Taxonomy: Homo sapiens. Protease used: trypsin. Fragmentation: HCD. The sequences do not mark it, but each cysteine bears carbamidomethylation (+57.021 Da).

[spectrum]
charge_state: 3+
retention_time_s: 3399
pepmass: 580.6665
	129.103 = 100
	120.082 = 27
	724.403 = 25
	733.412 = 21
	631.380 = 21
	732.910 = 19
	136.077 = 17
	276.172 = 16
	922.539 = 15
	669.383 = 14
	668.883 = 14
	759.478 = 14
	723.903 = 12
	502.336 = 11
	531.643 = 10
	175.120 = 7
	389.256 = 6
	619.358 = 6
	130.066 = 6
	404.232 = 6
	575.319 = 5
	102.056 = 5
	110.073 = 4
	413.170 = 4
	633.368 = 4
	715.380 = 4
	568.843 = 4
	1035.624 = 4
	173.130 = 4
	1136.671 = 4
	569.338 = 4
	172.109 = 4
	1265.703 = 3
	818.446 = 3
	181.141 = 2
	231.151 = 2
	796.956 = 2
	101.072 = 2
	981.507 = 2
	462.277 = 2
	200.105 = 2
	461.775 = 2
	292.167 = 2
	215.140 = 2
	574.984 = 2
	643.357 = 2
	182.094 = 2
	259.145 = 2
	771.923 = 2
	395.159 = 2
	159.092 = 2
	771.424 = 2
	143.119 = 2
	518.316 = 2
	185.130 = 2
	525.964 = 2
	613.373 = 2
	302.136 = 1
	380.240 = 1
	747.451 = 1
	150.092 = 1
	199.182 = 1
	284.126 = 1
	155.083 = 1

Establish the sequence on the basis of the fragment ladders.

Precursor neutral mass is 1738.978 Da (m/z 580.6665, charge state 3+).

y series from the C-terminal end, starting value H2O + H+ (19.018):
y1 175.120: +156.102 = R
y3 389.256: +214.136 = a gap that could be L/I + T
y4 502.336: +113.080 = L/I
y5 631.380: +129.044 = E
y6 759.478: +128.098 = K
y7 922.539: +163.061 = Y
y8 1035.624: +113.085 = L/I
y9 1136.671: +101.047 = T
y10 1265.703: +129.032 = E
Gap between the last y ion and the whole peptide (MH+): 474.28 = a gap that this step does not resolve

From a start of one proton (1.007), the b ions read from the N-terminal end:
b2 276.172: +275.165 = a gap that could be F + K
b3 404.232: +128.060 = Q
b ion 818.446: +414.214 = a gap that this step does not resolve
b ion 981.507: +163.061 = Y

From b 404.232, y 1265.703 and the neutral mass: 71.06 = A

Together the steps give (275.165 Da)QAETLYKEL(214.136 Da)R, with each open stretch written as its mass. Mass does not tell L from I, so L stands for either.

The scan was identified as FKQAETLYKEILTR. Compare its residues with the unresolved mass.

275.165: FK, 275.163 by calculation
214.136: LT, 214.132 by calculation
Whole peptide: calculated 1738.962 Da, measured 1738.978.

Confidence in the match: 0.99
Annotated peaks:
ion	m/z
imm(Q)	101.072
imm(E)	102.056
imm(F)	120.082
imm(Y)	136.077
QA-CO internal	172.109
y1	175.120
QA internal	200.105
TL internal	215.140
b2-NH3	259.145
b2	276.172
AET-H2O internal	284.126
YK internal	292.167
AET internal	302.136
y6^2	380.240
y3	389.256
b3	404.232
y7^2	461.775
y7^2 iso1	462.277
y4	502.336
y8^2	518.316
y13^3	531.643
y9^2	568.843
prec-NH3^3	574.984
y5-H2O	613.373
y5	631.380
y10^2	633.368
y11^2	668.883
y11^2 iso1	669.383
b12-H2O^2	723.903
b12-NH3^2	724.403
b12^2	732.910
b12^2 iso1	733.412
y6	759.478
y13^2	796.956
b7	818.446
y7	922.539
b8	981.507
y8	1035.624
y9	1136.671
y10	1265.703